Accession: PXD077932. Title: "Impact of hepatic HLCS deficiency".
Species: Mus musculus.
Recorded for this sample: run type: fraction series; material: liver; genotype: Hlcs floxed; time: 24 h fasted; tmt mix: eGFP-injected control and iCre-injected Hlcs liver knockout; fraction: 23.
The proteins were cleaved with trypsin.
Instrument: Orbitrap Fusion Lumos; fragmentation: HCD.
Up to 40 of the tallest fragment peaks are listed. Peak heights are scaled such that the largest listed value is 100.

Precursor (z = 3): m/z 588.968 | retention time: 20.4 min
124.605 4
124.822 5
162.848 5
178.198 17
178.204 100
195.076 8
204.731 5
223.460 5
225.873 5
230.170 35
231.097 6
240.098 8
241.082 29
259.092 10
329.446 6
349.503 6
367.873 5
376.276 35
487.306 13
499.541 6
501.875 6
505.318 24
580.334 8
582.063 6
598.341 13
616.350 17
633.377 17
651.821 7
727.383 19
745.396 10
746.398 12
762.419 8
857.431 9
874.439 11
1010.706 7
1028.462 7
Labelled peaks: 376.276 y1+ +K[+229.1629] | 505.318 y2+ +E | 633.377 y3+ +Q | 762.419 y4+ +E | 259.092 b2+ +EE | 616.350 b3+ +K[+229.1629] | 745.396 b4+ +E | 874.439 b5+ +E | 487.306 y2-H2O+ | 241.082 b2-H2O+ | 598.341 b3-H2O+ | 727.383 b4-H2O+ | 231.097 a2+ | 230.170 intact tag
Top candidate: EEK[+229.1629]EEEEQEK[+229.1629] (prob. 99%)
Matched intensity: 50%; Bond coverage: 8 of 9; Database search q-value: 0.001; Taxon: Mus musculus; Precursor neutral mass: 1763.882 Da; Stretches of unproven order: none